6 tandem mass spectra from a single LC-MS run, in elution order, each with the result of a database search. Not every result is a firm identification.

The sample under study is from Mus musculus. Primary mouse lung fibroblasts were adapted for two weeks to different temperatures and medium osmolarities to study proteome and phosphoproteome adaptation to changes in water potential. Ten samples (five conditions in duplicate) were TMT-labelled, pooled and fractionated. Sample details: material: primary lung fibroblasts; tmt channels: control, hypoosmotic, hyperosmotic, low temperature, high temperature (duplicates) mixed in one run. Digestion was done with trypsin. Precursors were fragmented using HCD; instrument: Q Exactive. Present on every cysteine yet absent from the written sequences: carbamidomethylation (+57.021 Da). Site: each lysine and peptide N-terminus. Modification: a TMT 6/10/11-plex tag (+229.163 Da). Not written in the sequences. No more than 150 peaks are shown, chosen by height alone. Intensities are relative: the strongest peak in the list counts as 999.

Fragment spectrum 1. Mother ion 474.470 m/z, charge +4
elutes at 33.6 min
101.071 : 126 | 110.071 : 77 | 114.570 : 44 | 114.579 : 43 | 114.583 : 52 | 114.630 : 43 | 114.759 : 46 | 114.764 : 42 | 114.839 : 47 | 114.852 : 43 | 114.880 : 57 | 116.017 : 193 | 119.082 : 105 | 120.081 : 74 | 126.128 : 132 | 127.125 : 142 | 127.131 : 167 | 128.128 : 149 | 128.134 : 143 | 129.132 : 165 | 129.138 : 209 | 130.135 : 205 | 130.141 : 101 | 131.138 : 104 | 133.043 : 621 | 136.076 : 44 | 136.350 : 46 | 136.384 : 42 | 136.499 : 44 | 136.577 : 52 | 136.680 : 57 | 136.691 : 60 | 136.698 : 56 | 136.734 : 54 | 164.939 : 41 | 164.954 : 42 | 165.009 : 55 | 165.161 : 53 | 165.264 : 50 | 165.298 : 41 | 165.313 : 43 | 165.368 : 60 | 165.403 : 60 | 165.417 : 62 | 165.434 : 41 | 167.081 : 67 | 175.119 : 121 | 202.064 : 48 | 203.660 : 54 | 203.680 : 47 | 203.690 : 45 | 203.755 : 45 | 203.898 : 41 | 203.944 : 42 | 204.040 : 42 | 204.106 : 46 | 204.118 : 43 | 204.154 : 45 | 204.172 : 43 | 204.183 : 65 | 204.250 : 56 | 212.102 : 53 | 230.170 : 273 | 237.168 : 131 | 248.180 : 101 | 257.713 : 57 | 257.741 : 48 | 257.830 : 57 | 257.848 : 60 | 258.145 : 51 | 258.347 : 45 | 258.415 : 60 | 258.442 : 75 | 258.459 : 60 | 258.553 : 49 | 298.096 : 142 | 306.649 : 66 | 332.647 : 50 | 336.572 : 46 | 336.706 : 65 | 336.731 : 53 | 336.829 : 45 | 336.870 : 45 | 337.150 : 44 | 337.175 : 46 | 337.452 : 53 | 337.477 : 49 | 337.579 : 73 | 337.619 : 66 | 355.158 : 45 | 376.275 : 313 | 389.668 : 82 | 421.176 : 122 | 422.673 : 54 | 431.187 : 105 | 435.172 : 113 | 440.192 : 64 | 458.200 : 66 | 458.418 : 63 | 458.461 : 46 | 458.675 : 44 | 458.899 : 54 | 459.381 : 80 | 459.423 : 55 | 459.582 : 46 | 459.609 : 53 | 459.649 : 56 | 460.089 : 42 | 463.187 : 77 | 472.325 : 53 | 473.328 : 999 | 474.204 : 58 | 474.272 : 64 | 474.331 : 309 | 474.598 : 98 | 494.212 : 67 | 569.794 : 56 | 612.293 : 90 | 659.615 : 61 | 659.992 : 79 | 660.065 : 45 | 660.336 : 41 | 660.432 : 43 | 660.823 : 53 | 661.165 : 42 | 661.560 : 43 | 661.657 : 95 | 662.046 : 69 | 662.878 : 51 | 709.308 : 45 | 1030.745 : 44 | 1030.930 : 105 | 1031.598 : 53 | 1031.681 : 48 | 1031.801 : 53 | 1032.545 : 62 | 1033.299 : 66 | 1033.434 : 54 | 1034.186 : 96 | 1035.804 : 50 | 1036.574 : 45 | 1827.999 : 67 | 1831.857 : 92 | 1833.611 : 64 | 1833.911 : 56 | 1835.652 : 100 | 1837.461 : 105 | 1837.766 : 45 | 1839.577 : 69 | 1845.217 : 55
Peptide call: unknown
Observed mass: 1893.851 Da

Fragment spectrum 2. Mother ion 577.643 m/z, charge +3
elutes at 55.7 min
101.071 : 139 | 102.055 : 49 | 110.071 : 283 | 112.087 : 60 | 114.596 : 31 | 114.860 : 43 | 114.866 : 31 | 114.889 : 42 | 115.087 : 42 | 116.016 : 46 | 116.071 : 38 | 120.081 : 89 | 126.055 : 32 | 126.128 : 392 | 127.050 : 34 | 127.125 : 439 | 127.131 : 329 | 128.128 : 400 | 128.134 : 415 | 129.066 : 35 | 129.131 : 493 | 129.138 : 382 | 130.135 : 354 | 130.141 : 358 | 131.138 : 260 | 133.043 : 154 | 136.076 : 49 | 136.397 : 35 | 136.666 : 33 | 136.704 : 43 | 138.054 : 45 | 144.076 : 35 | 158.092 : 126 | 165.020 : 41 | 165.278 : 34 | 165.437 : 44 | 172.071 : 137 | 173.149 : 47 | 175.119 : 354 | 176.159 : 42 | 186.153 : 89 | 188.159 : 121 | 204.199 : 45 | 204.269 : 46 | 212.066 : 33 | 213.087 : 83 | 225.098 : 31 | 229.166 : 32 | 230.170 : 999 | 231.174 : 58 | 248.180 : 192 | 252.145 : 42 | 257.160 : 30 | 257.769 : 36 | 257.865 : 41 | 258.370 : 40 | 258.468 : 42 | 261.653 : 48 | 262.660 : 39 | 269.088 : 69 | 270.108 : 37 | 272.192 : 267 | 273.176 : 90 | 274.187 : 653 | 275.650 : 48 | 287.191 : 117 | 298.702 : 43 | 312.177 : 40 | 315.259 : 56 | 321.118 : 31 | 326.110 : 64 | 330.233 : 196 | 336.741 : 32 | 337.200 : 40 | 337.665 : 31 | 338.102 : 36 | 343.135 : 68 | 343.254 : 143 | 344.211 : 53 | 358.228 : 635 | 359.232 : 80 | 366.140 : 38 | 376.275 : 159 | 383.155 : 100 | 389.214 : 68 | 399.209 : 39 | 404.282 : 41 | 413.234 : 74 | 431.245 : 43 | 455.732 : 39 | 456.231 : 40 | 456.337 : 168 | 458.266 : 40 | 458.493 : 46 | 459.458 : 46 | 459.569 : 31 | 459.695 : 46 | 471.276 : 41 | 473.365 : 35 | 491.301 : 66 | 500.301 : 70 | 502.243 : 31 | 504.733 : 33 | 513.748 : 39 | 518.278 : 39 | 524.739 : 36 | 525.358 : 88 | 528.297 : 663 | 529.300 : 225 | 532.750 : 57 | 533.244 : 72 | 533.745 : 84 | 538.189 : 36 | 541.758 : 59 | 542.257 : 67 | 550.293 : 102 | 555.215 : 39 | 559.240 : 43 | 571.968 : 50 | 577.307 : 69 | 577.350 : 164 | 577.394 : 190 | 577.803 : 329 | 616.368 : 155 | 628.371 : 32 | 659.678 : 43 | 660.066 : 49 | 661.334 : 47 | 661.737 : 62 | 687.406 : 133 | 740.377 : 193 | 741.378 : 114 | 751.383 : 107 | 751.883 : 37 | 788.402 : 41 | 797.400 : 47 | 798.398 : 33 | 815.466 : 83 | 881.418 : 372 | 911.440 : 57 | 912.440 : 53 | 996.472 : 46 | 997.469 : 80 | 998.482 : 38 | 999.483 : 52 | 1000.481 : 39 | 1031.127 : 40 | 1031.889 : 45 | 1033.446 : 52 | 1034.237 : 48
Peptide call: no reliable match
Observed mass: 1729.907 Da

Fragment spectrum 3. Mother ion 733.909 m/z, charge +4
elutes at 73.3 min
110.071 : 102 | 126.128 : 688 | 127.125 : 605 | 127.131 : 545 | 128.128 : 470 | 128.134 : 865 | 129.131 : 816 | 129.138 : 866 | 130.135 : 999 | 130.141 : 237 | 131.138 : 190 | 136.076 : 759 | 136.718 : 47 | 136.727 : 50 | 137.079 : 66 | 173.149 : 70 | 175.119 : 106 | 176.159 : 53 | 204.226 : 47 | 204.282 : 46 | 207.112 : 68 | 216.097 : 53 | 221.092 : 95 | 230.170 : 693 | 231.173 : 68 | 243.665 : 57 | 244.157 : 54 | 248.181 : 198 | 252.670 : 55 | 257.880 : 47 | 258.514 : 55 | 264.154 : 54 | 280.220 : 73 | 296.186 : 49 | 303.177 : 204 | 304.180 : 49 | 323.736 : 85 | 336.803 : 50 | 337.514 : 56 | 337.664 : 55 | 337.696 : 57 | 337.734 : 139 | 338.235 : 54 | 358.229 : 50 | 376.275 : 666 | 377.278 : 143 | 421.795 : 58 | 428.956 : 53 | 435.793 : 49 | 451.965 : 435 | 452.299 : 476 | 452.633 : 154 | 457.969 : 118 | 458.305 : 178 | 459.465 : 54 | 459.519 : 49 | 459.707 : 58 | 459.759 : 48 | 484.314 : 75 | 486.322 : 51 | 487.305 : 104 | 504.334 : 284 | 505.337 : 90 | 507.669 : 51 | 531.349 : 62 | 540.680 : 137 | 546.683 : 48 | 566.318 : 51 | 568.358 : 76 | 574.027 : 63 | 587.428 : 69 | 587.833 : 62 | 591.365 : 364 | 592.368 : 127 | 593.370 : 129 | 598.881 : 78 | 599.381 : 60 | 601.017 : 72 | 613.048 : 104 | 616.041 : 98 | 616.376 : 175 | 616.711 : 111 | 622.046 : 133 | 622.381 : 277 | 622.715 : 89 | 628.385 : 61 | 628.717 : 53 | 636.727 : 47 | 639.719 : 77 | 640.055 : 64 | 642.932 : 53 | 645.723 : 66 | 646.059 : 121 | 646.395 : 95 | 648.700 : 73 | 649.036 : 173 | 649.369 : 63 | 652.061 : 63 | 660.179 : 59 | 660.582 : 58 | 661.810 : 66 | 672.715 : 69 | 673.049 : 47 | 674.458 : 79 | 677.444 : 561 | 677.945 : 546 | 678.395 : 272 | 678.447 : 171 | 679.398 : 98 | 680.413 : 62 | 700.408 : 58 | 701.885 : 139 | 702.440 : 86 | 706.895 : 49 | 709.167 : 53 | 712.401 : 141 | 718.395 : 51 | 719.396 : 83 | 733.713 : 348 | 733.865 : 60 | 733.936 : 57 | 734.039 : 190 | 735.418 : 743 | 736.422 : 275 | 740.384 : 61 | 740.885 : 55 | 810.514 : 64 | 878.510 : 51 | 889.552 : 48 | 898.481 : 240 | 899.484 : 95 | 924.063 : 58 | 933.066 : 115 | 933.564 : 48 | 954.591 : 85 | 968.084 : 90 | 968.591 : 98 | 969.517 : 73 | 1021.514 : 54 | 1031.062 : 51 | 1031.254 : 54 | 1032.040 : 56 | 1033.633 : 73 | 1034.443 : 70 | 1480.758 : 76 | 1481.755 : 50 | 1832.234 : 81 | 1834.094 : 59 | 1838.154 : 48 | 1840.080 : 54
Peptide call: unidentified
Observed mass: 2931.607 Da

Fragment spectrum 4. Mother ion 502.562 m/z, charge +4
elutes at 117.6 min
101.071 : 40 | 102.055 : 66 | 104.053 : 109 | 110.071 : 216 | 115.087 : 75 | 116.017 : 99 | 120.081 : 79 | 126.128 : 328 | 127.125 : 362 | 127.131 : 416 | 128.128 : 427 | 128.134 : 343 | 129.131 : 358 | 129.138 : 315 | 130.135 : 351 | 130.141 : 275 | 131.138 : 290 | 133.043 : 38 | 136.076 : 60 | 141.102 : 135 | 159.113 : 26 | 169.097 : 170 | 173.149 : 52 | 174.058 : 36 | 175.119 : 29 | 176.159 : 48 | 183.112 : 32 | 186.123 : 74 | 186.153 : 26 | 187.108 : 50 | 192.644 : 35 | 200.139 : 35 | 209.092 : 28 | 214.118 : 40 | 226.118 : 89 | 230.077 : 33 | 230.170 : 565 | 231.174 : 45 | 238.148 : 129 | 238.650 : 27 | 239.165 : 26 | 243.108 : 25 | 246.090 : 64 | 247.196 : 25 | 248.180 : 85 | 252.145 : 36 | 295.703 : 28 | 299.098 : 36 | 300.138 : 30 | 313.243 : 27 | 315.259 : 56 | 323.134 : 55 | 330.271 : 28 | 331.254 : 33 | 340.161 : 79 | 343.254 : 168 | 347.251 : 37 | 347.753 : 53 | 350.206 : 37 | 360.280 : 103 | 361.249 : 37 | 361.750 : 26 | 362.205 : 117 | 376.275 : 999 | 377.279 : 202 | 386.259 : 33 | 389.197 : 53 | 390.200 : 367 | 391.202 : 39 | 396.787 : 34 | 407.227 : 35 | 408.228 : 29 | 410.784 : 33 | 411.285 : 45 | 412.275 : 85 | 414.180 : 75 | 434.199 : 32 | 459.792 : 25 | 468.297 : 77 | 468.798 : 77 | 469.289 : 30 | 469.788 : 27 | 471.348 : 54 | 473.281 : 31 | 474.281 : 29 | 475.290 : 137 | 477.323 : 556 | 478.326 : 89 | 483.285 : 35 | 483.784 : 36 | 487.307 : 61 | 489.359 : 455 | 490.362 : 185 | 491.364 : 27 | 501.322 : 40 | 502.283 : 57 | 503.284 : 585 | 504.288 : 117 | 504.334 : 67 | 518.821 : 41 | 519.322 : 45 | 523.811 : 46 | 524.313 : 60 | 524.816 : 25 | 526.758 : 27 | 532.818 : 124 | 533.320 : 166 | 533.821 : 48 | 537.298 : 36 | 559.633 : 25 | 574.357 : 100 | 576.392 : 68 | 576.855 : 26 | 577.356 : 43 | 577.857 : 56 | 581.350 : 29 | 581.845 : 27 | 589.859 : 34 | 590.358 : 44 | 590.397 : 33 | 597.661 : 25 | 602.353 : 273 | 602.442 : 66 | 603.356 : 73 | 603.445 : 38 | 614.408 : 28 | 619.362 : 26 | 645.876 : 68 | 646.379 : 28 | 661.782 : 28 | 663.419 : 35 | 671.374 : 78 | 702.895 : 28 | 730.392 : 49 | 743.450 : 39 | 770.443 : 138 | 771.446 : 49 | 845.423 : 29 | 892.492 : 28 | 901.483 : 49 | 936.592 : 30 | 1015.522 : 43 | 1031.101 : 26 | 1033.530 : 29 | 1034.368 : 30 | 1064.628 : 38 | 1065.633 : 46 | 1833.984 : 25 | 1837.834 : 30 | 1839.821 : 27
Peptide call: no peptide assigned
Observed mass: 2006.219 Da

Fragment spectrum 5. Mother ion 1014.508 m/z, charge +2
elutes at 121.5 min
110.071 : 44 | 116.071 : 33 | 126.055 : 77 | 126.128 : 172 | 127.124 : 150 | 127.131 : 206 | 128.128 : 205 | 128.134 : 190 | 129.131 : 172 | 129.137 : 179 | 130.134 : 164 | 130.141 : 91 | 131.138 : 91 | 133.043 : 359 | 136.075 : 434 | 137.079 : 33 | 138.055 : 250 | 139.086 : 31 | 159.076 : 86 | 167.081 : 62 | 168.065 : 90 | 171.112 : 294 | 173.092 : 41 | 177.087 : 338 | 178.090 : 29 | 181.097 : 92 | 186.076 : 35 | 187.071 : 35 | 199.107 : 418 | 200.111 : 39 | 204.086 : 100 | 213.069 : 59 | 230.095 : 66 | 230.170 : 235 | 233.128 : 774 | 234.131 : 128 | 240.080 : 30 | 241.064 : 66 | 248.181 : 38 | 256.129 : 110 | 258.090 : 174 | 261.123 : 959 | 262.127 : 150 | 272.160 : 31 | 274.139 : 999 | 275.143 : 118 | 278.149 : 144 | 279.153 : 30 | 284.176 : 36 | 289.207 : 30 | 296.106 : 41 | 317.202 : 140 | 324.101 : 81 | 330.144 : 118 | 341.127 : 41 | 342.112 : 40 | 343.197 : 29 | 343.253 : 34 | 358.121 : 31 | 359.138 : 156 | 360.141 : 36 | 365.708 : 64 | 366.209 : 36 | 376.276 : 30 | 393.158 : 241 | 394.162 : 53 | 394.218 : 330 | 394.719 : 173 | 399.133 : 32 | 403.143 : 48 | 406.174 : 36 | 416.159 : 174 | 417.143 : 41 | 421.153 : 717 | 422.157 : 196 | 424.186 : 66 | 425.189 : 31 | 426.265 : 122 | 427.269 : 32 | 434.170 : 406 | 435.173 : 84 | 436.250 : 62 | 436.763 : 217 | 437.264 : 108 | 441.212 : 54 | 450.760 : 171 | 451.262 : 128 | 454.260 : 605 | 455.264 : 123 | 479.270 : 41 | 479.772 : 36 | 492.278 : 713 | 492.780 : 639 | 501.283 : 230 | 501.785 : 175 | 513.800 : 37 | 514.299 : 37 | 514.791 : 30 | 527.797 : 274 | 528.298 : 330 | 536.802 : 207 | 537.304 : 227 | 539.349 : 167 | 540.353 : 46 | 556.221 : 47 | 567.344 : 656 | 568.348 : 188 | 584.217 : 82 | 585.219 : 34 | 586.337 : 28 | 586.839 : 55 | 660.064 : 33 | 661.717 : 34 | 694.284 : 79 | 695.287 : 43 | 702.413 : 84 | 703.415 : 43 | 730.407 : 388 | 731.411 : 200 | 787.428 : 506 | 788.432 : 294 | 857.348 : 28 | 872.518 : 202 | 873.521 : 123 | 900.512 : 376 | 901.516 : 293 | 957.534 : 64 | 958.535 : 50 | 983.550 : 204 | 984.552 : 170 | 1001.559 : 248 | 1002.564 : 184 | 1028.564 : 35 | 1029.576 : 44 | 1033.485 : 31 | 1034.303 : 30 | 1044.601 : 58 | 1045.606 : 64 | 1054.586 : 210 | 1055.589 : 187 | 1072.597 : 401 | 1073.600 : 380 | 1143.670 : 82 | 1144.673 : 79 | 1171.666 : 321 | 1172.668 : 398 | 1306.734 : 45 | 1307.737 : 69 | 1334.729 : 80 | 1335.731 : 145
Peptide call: none found
Observed mass: 2027.001 Da

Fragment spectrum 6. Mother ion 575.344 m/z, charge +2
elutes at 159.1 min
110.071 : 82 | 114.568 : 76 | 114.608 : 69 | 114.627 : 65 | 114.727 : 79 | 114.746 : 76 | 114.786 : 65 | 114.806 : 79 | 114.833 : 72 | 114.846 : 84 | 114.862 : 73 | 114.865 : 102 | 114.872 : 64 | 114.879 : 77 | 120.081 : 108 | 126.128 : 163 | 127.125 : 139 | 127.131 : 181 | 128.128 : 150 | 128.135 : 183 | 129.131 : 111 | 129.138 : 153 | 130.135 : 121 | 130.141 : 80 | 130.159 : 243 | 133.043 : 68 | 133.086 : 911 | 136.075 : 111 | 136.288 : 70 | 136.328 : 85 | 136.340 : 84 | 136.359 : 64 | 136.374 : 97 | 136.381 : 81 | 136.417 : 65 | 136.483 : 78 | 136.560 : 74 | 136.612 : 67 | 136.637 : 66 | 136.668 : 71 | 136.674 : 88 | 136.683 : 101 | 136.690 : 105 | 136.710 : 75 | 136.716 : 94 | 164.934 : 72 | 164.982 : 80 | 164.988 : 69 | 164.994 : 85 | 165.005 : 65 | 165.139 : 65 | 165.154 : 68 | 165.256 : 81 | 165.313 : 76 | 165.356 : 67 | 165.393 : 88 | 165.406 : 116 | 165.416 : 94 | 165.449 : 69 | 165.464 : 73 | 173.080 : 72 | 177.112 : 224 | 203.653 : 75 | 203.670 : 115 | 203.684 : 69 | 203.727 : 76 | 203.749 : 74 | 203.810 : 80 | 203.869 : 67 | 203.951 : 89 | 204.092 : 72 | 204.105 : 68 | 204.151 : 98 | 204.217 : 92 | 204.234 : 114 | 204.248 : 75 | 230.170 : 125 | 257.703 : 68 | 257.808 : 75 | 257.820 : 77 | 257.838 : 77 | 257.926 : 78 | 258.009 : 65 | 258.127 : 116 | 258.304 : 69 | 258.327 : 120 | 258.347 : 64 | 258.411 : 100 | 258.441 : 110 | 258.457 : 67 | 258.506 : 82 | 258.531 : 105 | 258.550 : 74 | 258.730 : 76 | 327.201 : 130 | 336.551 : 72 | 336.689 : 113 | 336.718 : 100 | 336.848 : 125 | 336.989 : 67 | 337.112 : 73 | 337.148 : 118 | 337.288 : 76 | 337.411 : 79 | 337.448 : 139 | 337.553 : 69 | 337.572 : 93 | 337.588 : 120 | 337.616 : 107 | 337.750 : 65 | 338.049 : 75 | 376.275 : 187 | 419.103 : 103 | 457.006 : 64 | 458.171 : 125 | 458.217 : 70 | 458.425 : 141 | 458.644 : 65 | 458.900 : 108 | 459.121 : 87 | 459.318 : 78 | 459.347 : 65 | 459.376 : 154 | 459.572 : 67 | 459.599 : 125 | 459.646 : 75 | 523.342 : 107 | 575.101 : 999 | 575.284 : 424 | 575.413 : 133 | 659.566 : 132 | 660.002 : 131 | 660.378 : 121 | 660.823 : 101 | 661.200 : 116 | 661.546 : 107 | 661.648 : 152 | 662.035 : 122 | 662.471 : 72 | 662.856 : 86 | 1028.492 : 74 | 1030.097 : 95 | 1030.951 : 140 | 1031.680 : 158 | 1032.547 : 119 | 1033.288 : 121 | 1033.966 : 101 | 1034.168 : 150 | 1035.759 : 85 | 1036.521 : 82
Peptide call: unassigned
Observed mass: 1148.673 Da